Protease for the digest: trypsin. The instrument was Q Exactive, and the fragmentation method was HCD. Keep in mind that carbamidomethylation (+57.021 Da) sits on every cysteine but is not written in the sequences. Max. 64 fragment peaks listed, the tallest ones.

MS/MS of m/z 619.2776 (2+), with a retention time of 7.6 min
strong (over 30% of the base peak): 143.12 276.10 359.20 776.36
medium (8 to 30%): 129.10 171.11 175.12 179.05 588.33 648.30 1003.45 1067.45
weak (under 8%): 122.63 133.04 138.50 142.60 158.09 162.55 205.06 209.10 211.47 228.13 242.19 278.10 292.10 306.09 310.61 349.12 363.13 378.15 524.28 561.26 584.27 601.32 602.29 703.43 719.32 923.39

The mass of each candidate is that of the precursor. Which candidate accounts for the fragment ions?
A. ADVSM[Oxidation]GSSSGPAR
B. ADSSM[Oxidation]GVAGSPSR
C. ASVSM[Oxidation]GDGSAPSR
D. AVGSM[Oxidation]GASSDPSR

The answer is D, AVGSM[Oxidation]GASSDPSR. Per candidate, the matched b and y ions number 1 for A, 2 for B, 2 for C and 10 for D.

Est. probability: 0.99
Annotation: a2+ (143.12); y1-NH3+ (158.09); b2+ (171.11); y1+ (175.12); internal M[Oxidation]G (205.06); b3+ (228.13); internal M[Oxidation]GA (276.10); internal GSM[Oxidation] (292.10); internal GSM[Oxidation]G (349.12); y3+ (359.20); internal SM[Oxidation]GA (363.13); y5+ (561.26); y6+ (648.30); y7+ (719.32); y8+ (776.36); y9+ (923.39); y11-CH4SO+ (1003.45); y11+ (1067.45)